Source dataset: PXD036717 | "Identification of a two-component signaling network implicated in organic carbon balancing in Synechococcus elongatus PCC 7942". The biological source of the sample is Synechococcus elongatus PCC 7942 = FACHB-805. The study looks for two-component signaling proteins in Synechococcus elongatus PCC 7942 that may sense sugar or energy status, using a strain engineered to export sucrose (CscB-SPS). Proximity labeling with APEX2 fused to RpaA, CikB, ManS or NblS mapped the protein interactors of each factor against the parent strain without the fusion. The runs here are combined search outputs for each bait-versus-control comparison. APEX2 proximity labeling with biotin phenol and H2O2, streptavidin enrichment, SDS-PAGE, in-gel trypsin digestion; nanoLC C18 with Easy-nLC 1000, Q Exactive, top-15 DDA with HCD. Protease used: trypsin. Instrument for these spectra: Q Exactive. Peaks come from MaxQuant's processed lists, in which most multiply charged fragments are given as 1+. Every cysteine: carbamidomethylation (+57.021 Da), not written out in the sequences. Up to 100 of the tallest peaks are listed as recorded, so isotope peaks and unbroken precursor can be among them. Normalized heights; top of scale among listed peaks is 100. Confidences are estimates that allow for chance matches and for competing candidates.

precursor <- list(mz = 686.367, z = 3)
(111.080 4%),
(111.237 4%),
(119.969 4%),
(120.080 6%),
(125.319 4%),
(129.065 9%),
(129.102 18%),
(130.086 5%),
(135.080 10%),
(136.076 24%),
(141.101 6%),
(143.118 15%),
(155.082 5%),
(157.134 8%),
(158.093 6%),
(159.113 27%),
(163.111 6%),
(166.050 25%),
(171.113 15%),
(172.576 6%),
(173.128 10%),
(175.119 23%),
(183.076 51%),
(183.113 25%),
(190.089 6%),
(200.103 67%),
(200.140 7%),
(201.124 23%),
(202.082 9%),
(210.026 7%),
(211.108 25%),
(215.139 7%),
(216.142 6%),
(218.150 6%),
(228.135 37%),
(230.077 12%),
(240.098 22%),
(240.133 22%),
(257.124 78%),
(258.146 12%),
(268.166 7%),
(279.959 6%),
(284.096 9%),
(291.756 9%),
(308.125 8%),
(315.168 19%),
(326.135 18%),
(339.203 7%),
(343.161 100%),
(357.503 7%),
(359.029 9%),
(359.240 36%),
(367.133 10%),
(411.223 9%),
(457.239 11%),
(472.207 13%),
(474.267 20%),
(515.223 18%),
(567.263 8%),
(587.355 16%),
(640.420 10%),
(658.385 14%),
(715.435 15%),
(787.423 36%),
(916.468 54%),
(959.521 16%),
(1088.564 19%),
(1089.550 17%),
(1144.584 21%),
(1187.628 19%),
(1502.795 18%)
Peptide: AQGLSVGGSLVEEDKLDLAR
How sure: 0.99
Modified residues: none
Share of listed intensity explained: 36%
Bond coverage: 10 of 19
Precursor neutral mass: 2056.079 Da
Order not shown by the fragments: A1-Q2, L4-S5, V6-L10, E13-K15, L18-A19
Marked peaks: y1 (175.12) | y3 (359.24) | y4 (474.27) | y5 (587.36) | y8 (959.52) | y9 (1088.56) | y10 (1187.63) | b2 (200.10) | b3 (257.12) | b5 (457.24) | y1-NH3 (158.09) | b2-NH3 (183.08) | b3-NH3 (240.10) | internal GGS (202.08) | internal GLS-H2O (240.13) | internal GLS (258.15) | internal GGSL (315.17)